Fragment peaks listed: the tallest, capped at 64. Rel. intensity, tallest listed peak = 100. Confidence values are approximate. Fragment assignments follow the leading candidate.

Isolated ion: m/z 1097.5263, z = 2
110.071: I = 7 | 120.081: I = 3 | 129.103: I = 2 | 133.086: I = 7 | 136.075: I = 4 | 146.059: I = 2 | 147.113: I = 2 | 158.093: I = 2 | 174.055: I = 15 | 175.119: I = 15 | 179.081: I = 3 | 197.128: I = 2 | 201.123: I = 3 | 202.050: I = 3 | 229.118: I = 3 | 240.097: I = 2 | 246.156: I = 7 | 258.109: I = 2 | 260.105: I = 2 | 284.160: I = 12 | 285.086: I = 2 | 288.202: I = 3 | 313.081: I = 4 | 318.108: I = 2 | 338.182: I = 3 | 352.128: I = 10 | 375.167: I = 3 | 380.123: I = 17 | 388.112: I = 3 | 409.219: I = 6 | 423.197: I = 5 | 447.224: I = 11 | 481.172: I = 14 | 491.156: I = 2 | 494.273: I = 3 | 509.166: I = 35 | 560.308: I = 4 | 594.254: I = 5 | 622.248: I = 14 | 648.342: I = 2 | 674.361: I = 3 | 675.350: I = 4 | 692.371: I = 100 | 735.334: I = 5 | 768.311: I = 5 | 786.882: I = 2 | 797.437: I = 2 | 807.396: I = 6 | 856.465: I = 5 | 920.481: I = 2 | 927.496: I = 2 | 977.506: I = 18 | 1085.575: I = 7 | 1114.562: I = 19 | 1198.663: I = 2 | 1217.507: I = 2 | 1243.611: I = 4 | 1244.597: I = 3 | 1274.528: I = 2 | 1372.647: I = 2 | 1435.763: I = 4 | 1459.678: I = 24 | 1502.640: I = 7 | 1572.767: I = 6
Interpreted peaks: {"175.12": "y1", "246.16": "y2", "856.47": "y7", "927.50": "y8", "1085.58": "y10", "1198.66": "y11", "229.12": "b2", "158.09": "y1-NH3", "201.12": "a2", "136.08": "Y immonium"}
Sequence: DLEQMSEYLGTAPVWLDAR
Probability correct: 90%
Calculated monoisotopic mass: 2193.0412 Da | Intensity explained: 11% | Cleavages seen: 7 of 18 | Measured neutral mass: 2193.038 Da | Stretches of unproven order: D1-L2, E3-Y8, G10-T11, P13-D17

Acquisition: Species listed for the study: Spodoptera frugiperda and Trichoplusia ni. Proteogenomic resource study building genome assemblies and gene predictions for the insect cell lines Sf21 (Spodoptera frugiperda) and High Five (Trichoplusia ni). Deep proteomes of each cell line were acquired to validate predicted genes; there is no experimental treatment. Experimental condition: strain: Sf21; material: cells; extract: tryptic peptides, high pH reversed-phase prefractionated; method: MaxQuant Andromeda peak list, HCD FTMS. Peptides were produced with trypsin as the protease. The peak lists were processed by MaxQuant, which moves fragments of known charge to their 1+ m/z.